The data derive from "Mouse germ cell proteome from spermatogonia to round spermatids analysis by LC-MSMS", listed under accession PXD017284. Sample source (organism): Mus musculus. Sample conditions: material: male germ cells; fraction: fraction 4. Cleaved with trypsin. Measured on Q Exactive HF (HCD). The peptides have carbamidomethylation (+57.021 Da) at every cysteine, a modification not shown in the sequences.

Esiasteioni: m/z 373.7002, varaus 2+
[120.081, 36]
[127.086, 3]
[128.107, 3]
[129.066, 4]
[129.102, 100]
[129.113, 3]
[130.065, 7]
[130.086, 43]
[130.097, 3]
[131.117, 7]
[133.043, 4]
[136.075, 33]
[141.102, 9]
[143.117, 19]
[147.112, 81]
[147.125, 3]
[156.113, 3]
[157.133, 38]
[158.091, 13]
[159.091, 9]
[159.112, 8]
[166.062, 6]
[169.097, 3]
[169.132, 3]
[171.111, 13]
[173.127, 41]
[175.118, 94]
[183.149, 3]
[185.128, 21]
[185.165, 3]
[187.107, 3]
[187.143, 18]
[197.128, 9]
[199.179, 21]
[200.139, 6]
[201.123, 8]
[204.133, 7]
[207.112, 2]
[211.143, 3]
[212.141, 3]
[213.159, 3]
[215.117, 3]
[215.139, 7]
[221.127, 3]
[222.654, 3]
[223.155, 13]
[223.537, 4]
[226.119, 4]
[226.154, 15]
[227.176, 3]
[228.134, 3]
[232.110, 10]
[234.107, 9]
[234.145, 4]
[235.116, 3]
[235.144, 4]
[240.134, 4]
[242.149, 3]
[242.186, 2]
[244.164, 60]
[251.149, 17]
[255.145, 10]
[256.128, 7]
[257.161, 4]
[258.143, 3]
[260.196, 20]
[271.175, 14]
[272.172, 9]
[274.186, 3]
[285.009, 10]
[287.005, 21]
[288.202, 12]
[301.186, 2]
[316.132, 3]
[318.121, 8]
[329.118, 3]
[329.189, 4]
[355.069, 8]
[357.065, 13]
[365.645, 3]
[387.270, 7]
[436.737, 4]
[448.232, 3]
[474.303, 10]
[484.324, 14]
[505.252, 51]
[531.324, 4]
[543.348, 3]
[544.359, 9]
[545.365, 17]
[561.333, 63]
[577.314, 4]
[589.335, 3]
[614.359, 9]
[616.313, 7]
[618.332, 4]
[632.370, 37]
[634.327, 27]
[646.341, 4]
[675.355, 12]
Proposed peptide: ALGGCIR
Probability correct: 65%
Alternative assignments: AGLGLCR [10%]; something else [25%]
Precursor neutral mass: 745.386 Da
Fragment annotation for the leading candidate:
| m/z | ion |
|---|---|
| 175.118 | y1 |
| 505.252 | y4 |
| 157.133 | a2 |
| 185.128 | b2 |
| 271.175 | y2-NH3 |
| 158.091 | y1-NH3 |
| 288.202 | y2 |
| 675.355 | y6 |
| 133.043 | imm(C(cam)) |
| 448.232 | y3 |
| 242.149 | b3 |
| 129.113 | imm(R) |